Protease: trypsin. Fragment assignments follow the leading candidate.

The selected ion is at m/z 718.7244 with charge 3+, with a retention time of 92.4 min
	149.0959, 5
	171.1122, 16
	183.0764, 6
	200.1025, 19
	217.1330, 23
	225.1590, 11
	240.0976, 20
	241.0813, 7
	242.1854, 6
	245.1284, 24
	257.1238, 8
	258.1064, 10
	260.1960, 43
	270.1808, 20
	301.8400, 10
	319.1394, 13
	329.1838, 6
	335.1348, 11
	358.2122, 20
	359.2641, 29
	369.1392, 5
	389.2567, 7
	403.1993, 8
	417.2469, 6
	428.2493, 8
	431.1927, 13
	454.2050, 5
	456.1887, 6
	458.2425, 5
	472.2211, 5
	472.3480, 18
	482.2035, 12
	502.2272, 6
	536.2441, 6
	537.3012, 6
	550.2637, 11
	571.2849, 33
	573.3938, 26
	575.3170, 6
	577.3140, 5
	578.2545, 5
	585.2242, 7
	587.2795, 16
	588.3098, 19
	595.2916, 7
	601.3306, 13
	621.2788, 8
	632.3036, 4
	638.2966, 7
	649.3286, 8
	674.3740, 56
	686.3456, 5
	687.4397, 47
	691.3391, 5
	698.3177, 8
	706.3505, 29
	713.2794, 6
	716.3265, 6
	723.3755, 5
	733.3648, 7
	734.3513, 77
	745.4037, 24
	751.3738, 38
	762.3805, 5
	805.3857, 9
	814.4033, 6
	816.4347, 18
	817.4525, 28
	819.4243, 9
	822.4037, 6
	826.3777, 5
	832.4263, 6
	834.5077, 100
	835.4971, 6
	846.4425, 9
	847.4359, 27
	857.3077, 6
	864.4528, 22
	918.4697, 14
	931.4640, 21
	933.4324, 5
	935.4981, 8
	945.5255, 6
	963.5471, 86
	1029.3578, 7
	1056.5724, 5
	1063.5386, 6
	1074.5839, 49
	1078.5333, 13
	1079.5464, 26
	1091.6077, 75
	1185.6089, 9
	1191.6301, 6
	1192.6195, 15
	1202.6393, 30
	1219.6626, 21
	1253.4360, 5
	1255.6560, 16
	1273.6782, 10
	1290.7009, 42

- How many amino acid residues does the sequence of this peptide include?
  It contains 19 residues.

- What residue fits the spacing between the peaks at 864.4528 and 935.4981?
  Observed difference: 71.0453. Matching residue: alanine (A). Residue mass: 71.0371.

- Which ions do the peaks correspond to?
  260.1960 is y2 +LK, 359.2641 is y3 +V, 472.3480 is y4 +L, 573.3938 is y5 +T, 687.4397 is y6 +N, 834.5077 is y7 +F, 963.5471 is y8 +E, 1091.6077 is y9 +Q, 1219.6626 is y10 +Q, 1290.7009 is y11 +A, 171.1122 is b2 +IG, 270.1808 is b3 +V, 417.2469 is b4 +F, 588.3098 is b6 +GN, 751.3738 is b7 +Y, 864.4528 is b8 +L, 935.4981 is b9 +A, 1074.5839 is y9-NH3, 537.3012 is y9-H2O++, 1202.6393 is y10-NH3, 601.3306 is y10-H2O++, 1273.6782 is y11-NH3, 832.4263 is y14-NH3++, 571.2849 is b6-NH3, 733.3648 is b7-H2O, 734.3513 is b7-NH3, 846.4425 is b8-H2O, 847.4359 is b8-NH3, 918.4697 is b9-NH3, 242.1854 is a3, 389.2567 is a4, 723.3755 is a7, 200.1025 is int AQ, 240.0976 is int QE-H2O, 257.1238 is int QQ, 258.1064 is int QE, 319.1394 is int FGN, 335.1348 is int GNY, 428.2493 is int NTLV, 482.2035 is int FGNY

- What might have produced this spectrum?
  {"IGVFGNYLAQQEFNTLVLK": "confident, 99%"}